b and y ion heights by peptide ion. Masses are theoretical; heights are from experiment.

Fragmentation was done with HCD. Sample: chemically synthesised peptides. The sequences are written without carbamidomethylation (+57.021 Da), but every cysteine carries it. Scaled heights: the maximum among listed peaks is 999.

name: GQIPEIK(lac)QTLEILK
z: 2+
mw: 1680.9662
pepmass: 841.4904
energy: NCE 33
mz: [147.113, 186.087, 260.197, 299.171, 373.281, 502.324, 522.819, 525.267, 579.361, 615.408, 692.408, 716.455, 748.950, 838.467, 844.514, 1044.630, 1157.714, 1180.657, 1286.757, 1383.809, 1496.893]
intensity: [132, 999, 136, 93, 48, 51, 16, 14, 33, 47, 302, 109, 10, 15, 132, 198, 133, 16, 72, 446, 13]
assignment: ["y1", "b2", "y2", "b3", "y3", "y4", "y8^2", "b5", "y9^2", "y5", "y11^2", "y6", "y12^2", "b7", "y7", "y8", "y9", "b10", "y10", "y11", "y12"]

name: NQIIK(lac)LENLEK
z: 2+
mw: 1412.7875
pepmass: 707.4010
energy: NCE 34
mz: [147.113, 243.109, 276.155, 356.193, 389.239, 503.282, 632.325, 745.409, 945.525]
intensity: [999, 388, 564, 274, 344, 861, 715, 873, 869]
assignment: ["y1", "b2", "y2", "b3", "y3", "y4", "y5", "y6", "y7"]

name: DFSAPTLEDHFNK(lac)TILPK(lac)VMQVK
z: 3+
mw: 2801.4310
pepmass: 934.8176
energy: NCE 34
mz: [147.113, 246.181, 263.103, 350.135, 374.240, 421.172, 451.262, 505.280, 507.804, 604.349, 804.465, 901.518, 1014.602, 1127.686, 1191.641, 1228.733, 1260.553, 1270.675, 1428.849, 1542.892, 1689.961]
intensity: [123, 80, 407, 235, 73, 42, 197, 261, 32, 144, 58, 999, 301, 92, 166, 117, 30, 36, 31, 53, 41]
assignment: ["y1", "y2", "b2", "b3", "y3", "b4", "y7^2", "y4", "y8^2", "y5", "y6", "y7", "y8", "y9", "y19^2", "y10", "b11", "y21^2", "y11", "y12", "y13"]

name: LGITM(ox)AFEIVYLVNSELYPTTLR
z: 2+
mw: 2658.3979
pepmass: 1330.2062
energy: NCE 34
mz: [175.119, 288.203, 385.245, 532.280, 587.351, 750.385, 1193.616, 1796.914, 1909.998, 1910.027]
intensity: [401, 91, 78, 999, 67, 185, 168, 434, 187, 187]
assignment: ["y1", "y2", "b4", "b5", "y5", "b7", "y10", "b16", "b17", "y16"]

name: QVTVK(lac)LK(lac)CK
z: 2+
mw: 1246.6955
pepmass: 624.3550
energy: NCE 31
mz: [147.113, 228.134, 329.182, 371.229, 428.250, 460.268, 471.287, 507.260, 820.460]
intensity: [991, 999, 381, 239, 144, 17, 19, 96, 19]
assignment: ["y1", "b2", "b3", "b6^2", "b4", "y6^2", "b7^2", "y3", "y5"]

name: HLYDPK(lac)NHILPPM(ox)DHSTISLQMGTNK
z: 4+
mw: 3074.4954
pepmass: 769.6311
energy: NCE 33
mz: [147.113, 251.150, 261.156, 362.203, 396.208, 414.214, 419.225, 529.241, 539.259, 550.265, 595.801, 652.343, 678.324, 791.408, 826.409, 838.393, 849.761, 878.440, 886.919, 940.452, 942.458, 943.461, 991.524, 1092.572, 1179.604, 1190.595, 1303.679]
intensity: [231, 999, 227, 122, 89, 96, 165, 579, 508, 190, 249, 284, 96, 96, 88, 77, 368, 280, 481, 231, 163, 244, 89, 211, 207, 82, 123]
assignment: ["y1", "b2", "y2", "y3", "y7^2", "b3", "y4", "b4", "b8^2", "y5", "b9^2", "b10^2", "y6", "y7", "b6", "y15^2", "y22^3", "y8", "y16^2", "b7", "y24^3", "y17^2", "y9", "y10", "y11", "b9", "b10"]

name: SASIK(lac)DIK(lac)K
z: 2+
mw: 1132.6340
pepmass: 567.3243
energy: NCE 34
mz: [147.113, 159.076, 246.108, 347.229, 388.232, 444.774, 460.313, 494.271, 575.340, 775.456, 888.540, 975.572]
intensity: [274, 426, 176, 449, 122, 72, 213, 34, 410, 999, 175, 426]
assignment: ["y1", "b2", "b3", "y2", "y5^2", "y6^2", "y3", "b8^2", "y4", "y5", "y6", "y7"]

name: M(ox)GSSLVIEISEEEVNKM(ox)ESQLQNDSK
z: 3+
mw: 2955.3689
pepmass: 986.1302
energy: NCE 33
mz: [147.113, 205.064, 234.145, 292.096, 349.172, 379.128, 463.215, 492.212, 591.273, 591.281, 662.314, 704.357, 704.365, 719.336, 833.391, 833.407, 919.448, 946.491, 1048.491, 1062.492, 1062.987, 1127.013, 1127.017, 1183.555, 1183.559, 1195.526, 1437.664]
intensity: [180, 999, 491, 267, 134, 101, 317, 156, 392, 392, 109, 239, 239, 82, 208, 208, 264, 91, 297, 125, 179, 250, 250, 331, 331, 178, 169]
assignment: ["y1", "b2", "y2", "b3", "y3", "b4", "y4", "b5", "y5", "b6", "y11^2", "y6", "b7", "y12^2", "y14^2", "b8", "y8", "b9", "y9", "y18^2", "b19^2", "y19^2", "b20^2", "y20^2", "b21^2", "y10", "y12"]

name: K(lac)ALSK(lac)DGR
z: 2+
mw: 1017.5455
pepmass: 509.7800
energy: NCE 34
mz: [175.119, 232.140, 272.160, 347.167, 374.203, 385.245, 472.277, 547.283, 634.315, 747.400, 787.420, 818.437]
intensity: [83, 241, 319, 77, 13, 180, 14, 116, 551, 999, 9, 579]
assignment: ["y1", "y2", "b2", "y3", "y6^2", "b3", "b4", "y4", "y5", "y6", "b6", "y7"]

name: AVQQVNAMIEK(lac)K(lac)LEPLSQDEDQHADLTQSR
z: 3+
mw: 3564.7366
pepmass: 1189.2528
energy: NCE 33
mz: [171.113, 175.119, 299.171, 491.257, 604.341, 719.368, 790.405, 920.427, 1055.523, 1299.592, 1839.847]
intensity: [400, 999, 382, 299, 525, 519, 383, 908, 406, 324, 535]
assignment: ["b2", "y1", "b3", "y4", "y5", "y6", "y7", "y16^2", "y9", "y11", "y16"]

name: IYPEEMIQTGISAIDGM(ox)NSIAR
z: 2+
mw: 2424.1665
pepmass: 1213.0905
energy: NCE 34
mz: [175.119, 246.156, 277.155, 359.240, 632.293, 763.333, 764.372, 879.399, 992.483, 1063.520, 1150.552, 1320.658, 1421.705, 1549.764]
intensity: [999, 311, 277, 300, 159, 367, 507, 348, 201, 192, 476, 482, 284, 289]
assignment: ["y1", "y2", "b2", "y3", "b5", "b6", "y7", "y8", "y9", "y10", "y11", "y13", "y14", "y15"]